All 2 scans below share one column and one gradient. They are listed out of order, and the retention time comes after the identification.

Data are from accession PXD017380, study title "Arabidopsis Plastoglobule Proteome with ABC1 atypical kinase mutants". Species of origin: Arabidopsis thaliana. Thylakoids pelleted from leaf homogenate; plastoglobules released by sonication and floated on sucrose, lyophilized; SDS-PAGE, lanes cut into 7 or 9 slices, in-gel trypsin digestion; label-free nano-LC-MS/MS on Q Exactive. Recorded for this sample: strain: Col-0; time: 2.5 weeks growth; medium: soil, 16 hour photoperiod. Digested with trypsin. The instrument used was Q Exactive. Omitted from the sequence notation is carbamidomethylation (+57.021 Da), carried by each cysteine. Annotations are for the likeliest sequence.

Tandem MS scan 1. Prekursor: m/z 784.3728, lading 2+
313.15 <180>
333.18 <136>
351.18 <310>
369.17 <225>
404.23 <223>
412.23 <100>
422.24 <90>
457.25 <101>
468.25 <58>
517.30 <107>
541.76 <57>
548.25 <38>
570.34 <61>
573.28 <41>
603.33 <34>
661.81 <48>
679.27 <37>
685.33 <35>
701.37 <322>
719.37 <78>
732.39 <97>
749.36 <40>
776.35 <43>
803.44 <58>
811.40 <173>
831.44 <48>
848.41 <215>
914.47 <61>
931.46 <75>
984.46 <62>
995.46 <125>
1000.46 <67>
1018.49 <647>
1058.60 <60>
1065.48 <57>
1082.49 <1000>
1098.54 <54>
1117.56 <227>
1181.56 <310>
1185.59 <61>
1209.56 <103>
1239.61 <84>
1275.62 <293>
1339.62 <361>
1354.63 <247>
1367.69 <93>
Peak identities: y3 +GEK = 333.18, y5 +LA = 517.30, y6 +W(+15.99) = 719.37, y7 +E = 848.41, y8 +M(+15.99) = 995.46, y9 +S = 1082.49, y10 +V = 1181.56, y12 +GT = 1339.62, y6-H2O = 701.37, y8-CH4SO = 931.46, y9-CH4SO = 1018.49, y10-CH4SO = 1117.56, y12-CH4SO = 1275.62, y12-NH3++ = 661.81, b5-H2O = 468.25
Putative peptide: EVGTVSM(+15.99)EW(+15.99)LAGEK, probability 0.90
Recorded at 32.2 min

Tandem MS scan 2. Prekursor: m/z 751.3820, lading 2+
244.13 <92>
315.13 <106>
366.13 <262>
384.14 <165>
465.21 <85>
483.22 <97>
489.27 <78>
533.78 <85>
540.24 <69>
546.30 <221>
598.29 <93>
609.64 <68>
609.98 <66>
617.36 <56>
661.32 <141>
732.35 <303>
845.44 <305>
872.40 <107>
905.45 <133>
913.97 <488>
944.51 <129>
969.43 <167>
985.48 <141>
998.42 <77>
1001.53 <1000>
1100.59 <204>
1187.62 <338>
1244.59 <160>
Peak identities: y4 = 489.27, y6 +DG = 661.32, y7 +A = 732.35, y8 +I = 845.44, y9 +V = 944.51, y10 +G = 1001.53, y11 +V = 1100.59, y12 +S = 1187.62, b3 +EGQ = 315.13, y2-NH3 = 244.13, b5-H2O = 483.22, b6-H2O = 540.24
Putative peptide: EGQSVGVIADGIDKN, probability 0.99
Recorded at 31.7 min